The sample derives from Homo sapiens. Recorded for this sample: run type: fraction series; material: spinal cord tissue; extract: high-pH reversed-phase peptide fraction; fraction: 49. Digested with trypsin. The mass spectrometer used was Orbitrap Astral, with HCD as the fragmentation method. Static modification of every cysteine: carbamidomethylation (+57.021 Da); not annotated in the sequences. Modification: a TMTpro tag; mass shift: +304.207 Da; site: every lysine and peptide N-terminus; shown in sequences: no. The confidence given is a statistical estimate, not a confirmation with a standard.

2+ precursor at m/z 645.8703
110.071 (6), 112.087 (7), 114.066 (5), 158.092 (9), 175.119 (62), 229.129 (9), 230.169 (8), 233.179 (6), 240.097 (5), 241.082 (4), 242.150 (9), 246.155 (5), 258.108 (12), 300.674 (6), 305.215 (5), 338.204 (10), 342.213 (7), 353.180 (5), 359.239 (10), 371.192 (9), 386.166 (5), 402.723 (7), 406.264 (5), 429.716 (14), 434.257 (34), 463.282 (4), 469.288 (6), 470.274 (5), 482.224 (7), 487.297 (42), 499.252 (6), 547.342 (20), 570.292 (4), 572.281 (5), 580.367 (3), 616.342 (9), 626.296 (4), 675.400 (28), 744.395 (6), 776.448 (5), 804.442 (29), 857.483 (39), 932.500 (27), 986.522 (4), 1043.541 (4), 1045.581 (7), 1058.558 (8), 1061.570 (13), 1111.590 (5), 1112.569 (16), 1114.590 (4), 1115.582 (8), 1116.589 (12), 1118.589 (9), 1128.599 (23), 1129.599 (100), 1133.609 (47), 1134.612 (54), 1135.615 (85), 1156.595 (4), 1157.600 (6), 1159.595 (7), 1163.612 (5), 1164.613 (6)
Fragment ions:
112.087: immonium R-NH3
158.092: y1-NH3
175.119: y1
229.129: y2-NH3
246.155: y2
305.215: intact tag
342.213: y3-NH3
353.180: int LQE-H2O
359.239: y3
371.192: int LQE
386.166: int QEQ
406.264: a1
434.257: b1
469.288: y4-H2O
470.274: y4-NH3
487.297: y4
499.252: int LQEQ
547.342: b2
616.342: y5
675.400: b3
744.395: y6
776.448: a4
804.442: b4
857.483: y7
932.500: b5
1045.581: b6
Proposed peptides:
1. ELQEQLAR (prob. 99%)
Formula: C49[13C]7H96N14[15N]2O18 | Precursor error: -0.3 ppm | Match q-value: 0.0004 | Measured neutral mass: 1289.726 Da | Order taken from the database: none